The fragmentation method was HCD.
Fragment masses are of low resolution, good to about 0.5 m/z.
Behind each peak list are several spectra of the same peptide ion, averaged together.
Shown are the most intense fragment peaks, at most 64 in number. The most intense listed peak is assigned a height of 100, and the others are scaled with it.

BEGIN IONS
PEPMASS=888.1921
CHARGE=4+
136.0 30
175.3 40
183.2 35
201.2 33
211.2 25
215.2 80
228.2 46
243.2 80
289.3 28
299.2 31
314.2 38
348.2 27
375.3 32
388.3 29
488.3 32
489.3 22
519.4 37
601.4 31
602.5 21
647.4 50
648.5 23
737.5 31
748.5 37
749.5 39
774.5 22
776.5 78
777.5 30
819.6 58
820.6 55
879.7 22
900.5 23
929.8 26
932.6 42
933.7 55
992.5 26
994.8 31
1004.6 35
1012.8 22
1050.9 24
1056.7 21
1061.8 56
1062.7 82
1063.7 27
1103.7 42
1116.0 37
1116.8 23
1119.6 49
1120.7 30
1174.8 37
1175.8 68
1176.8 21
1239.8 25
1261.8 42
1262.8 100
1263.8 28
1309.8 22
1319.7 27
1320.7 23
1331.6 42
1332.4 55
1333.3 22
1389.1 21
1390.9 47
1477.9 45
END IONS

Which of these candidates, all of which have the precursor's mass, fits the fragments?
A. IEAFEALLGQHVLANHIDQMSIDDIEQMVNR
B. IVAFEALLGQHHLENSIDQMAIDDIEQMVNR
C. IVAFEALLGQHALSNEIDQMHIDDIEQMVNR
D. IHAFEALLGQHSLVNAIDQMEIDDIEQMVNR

A. Ion matches (b and y): 19 for A, 12 for B, 11 for C and 10 for D.

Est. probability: 99%
Matched peaks:
- y1, 175.3
- a2, 215.2
- b2, 243.2
- y2, 289.3
- b3, 314.2
- y3, 388.3
- y4, 519.4
- y5, 647.4
- y5 M+1, 648.5
- b7, 774.5
- y6, 776.5
- y6 M+1, 777.5
- y8, 1004.6
- b19^2+, 1050.9
- y29^3+, 1103.7
- y9, 1119.6
- y9 M+1, 1120.7
- y21^2+, 1239.8
- y11, 1319.7
- y11 M+1, 1320.7
- b24^2+, 1331.6
- y23^2+, 1332.4
- y24^2+, 1389.1